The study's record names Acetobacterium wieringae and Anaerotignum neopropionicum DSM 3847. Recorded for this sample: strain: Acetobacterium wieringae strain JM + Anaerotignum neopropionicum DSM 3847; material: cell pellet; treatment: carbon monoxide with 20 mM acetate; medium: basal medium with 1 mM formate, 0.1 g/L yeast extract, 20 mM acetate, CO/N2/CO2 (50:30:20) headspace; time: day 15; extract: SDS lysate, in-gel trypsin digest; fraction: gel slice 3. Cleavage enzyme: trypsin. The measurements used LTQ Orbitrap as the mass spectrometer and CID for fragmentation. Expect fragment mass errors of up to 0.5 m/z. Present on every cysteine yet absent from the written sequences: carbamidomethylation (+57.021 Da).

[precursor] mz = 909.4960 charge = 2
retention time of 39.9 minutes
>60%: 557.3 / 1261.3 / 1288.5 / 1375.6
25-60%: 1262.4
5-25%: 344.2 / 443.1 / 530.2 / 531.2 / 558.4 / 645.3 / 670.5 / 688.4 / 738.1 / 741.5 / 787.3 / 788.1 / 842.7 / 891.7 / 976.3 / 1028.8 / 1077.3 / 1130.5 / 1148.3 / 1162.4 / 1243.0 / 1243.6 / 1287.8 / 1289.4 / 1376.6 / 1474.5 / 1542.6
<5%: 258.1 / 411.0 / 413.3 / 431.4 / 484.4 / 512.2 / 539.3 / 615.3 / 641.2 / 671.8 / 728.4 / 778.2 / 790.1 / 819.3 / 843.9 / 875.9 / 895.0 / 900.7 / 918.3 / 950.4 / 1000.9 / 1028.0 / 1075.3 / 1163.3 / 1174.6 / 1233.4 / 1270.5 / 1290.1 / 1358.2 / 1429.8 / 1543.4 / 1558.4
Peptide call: MIVVSPYDATAIPAIEK
Probability correct: 99%
Modified residues: none
Formula: C83H136N18O25S
Monoisotopic mass: 1816.9645 Da
Precursor error: +7.1 ppm
Source protein: Ribosome-recycling factor (frr, A0A1F2PEK9)
Location: 64-80
Stretches of unproven order: M1-I2, P6-Y7, D8-A9, P13-I15, E16-K17
What each peak is: 258.1 is y2-H2O+ | 344.2 is b3+ | 512.2 is b5-H2O+ | 530.2 is b5+ | 531.2 is b5+ M+1 | 557.3 is y5+ | 558.4 is y5+ M+1 | 670.5 is y6+ | 688.4 is y13++ | 738.1 is y14++ | 741.5 is y7+ | 787.3 is y15++ | 790.1 is b7+ | 976.3 is b9+ | 1077.3 is b10+ | 1130.5 is b11-H2O+ | 1148.3 is b11+ | 1174.6 is y11-NH3+ | 1233.4 is a12+ | 1243.6 is b12-H2O+ | 1261.3 is b12+ | 1262.4 is b12+ M+1 | 1270.5 is y12-H2O+ | 1288.5 is y12+ | 1289.4 is y12+ M+1 | 1375.6 is y13+ | 1376.6 is y13+ M+1 | 1474.5 is y14+ | 1542.6 is b15+